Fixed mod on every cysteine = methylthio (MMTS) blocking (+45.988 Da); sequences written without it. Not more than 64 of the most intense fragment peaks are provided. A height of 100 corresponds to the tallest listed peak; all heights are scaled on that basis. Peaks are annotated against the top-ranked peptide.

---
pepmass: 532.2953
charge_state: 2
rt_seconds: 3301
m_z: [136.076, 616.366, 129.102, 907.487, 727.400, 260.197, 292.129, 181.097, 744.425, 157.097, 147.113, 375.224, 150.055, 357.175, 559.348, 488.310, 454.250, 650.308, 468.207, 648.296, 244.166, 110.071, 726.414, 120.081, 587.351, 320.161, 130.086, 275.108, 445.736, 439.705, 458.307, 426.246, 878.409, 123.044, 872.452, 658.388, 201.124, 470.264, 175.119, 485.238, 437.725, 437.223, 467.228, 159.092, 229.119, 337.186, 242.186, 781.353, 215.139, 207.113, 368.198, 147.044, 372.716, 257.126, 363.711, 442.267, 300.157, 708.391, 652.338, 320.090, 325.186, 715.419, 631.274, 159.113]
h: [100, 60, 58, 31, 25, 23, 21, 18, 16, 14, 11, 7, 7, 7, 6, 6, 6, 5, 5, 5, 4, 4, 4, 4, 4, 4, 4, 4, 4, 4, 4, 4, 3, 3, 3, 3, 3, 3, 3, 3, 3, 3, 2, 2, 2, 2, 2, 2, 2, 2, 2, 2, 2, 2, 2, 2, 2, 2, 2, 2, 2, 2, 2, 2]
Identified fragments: 147.113 y(1) +K; 260.197 y(2) +L; 375.224 y(3) +D; 488.310 y(4) +L; 559.348 y(5) +A; 616.366 y(6) +G; 744.425 y(7) +Q; 372.716 y(7)^2; 907.487 y(8) +Y; 454.250 y(8)^2; 157.097 b(2) +GV; 320.161 b(3) +Y; 130.086 y(1)-NH3; 242.186 y(2)-H2O; 726.414 y(7)-H2O; 727.400 y(7)-NH3; 363.711 y(7)-H2O^2; 445.736 y(8)-NH3^2; 129.102 a(2); 201.124 internal-LD-CO; 229.119 internal-LD; 257.126 internal-QGA; 292.129 internal-YQ; 300.157 internal-ALD; 357.175 internal-GALD; 136.076 immonium Y
Suggested sequence: GVYQGALDLK 0.99
PTMs: none
Molecular formula: C48H78N12O15
Calculated mass: 1062.5710 Da
Precursor mass error: +4.8 ppm
Bonds covered: 8 of 9
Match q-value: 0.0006
Protein: E3 ubiquitin/ISG15 ligase TRIM25 (Trim25, Q6P7B3)
Organism: Rattus norvegicus
Precursor neutral mass: 1062.576 Da
Residues whose order the peaks leave open: G1-V2

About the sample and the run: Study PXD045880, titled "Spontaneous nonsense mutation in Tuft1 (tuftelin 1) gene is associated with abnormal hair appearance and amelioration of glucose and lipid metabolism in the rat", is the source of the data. Species sampled: Rattus norvegicus. Peptides were produced with trypsin as the protease. Spectra were acquired by HCD fragmentation; the instrument was Orbitrap Exploris 480.